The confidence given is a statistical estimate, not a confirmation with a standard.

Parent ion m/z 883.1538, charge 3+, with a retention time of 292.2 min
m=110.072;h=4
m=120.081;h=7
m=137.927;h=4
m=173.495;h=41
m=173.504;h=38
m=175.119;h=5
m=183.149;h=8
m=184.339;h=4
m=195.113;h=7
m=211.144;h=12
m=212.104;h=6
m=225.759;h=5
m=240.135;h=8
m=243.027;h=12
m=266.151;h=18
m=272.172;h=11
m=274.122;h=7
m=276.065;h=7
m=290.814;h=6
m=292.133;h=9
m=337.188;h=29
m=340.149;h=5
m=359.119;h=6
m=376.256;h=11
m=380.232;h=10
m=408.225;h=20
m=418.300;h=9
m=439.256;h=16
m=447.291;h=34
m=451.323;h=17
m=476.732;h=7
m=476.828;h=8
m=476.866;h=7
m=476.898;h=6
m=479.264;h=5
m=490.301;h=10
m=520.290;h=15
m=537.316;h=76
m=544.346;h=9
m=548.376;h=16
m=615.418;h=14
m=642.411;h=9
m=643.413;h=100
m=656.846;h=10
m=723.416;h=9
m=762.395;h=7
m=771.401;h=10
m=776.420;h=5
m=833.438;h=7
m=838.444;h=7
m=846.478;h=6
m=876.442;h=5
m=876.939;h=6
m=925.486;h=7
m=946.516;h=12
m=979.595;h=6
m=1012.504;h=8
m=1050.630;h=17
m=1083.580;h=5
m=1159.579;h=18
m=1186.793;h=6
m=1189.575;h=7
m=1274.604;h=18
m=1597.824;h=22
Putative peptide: [TMTpro]-AAPVPPAAAPLLDFSSDSVPPAPR
Match probability: 99%
Alternatives: none close
Modified residues: a TMTpro tag on the N-terminus; Source protein: Reticulon-4 (Rtn4, Q99P72); Location: 66-89; Precursor neutral mass: 2646.440 Da; Residues whose order the peaks leave open: P5-A8, P10-L12, S18-V19, P20-A22
Peak labels:
| m/z | ion |
|---|---|
| 120.081 | immonium F |
| 175.119 | y1 |
| 183.149 | internal PL-CO |
| 195.113 | internal PP |
| 211.144 | internal PL |
| 240.135 | internal PAA |
| 266.151 | internal PPA |
| 272.172 | y2 |
| 337.188 | internal PPAA |
| 376.256 | b1 |
| 408.225 | internal PPAAA |
| 439.256 | internal PLLD |
| 447.291 | b2 |
| 520.290 | y5-NH3 |
| 537.316 | y5 |
| 544.346 | b3 |
| 615.418 | a4 |
| 643.413 | b4 |
| 723.416 | y7 |
| 838.444 | y8 |
| 979.595 | b8 |
| 1012.504 | y10 |
| 1050.630 | b9 |
| 1159.579 | y11 |
| 1274.604 | y12 |
| 1597.824 | y15 |

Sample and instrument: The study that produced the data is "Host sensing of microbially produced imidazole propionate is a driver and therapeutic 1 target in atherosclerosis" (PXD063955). Biological source: Mus musculus. The enzyme used for digestion was trypsin. Mass spectrometer Orbitrap Fusion, fragmentation HCD.